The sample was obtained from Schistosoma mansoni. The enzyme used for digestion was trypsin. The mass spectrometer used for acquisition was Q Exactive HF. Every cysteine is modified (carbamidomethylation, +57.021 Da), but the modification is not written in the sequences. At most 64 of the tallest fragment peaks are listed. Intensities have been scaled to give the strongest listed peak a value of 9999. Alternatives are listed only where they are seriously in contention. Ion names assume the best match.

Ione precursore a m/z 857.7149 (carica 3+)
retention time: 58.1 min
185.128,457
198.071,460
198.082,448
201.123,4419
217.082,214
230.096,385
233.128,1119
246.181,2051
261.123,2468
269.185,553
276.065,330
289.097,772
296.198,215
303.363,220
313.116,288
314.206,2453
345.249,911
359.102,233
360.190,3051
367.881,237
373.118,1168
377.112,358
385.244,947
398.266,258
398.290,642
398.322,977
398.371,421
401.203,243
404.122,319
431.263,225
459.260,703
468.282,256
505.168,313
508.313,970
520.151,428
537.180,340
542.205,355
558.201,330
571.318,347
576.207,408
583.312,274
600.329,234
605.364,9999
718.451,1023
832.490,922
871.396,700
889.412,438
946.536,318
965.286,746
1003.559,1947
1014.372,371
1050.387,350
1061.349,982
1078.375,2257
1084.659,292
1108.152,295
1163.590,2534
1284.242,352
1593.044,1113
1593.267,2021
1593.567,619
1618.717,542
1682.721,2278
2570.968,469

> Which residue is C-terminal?
K = lysine.

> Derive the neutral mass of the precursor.
2570.123 Da. Working: subtract the proton mass 1.00728 from the m/z, then multiply by 3.

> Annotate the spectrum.
| m/z | ion |
|---|---|
| 246.181 | y2 +VK |
| 345.249 | y3 +V |
| 508.313 | y4 +Y |
| 605.364 | y5 +P |
| 718.451 | y6 +L |
| 832.490 | y7 +N |
| 946.536 | y8 +N |
| 1003.559 | y9 +G |
| 1163.590 | y10 +C |
| 1682.721 | y14 |
| 201.123 | b2 +SL |
| 314.206 | b3 +L |
| 385.244 | b4 +A |
| 889.412 | b8 |
| 296.198 | b3-H2O |
| 468.282 | b5-H2O |
| 583.312 | b6-H2O |
| 871.396 | b8-H2O |
| 185.128 | LA internal |
| 217.082 | TD internal |
| 233.128 | PY-CO internal |
| 261.123 | PY internal |
| 276.065 | DC internal |
| 289.097 | CQ internal |
| 359.102 | TDC-H2O internal |
| 360.190 | PYV internal |
| 373.118 | PCD internal |
| 377.112 | TDC internal |
| 401.203 | LATD internal |
| 404.122 | DCQ internal |
| 459.260 | PYVV internal |
| 505.168 | TDCQ internal |
| 520.151 | PCDM(+15.99) internal |

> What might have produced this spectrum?
SLLATDCQPCDM(+15.99)CGNNLPYVVK, probability 99%

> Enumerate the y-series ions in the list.
y2, y3, y4, y5, y6, y7, y8, y9, y10 and y14.

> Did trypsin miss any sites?
It has none.

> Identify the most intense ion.
The ion at m/z 605.364 is y5, corresponding to the last 5 residues (PYVVK), charge 1+.

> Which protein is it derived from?
Basement membrane-specific heparan sulfate proteoglycan core protein (A0A5K4F322), residues 1241 to 1262 (not unique: other genes encoding it, 1).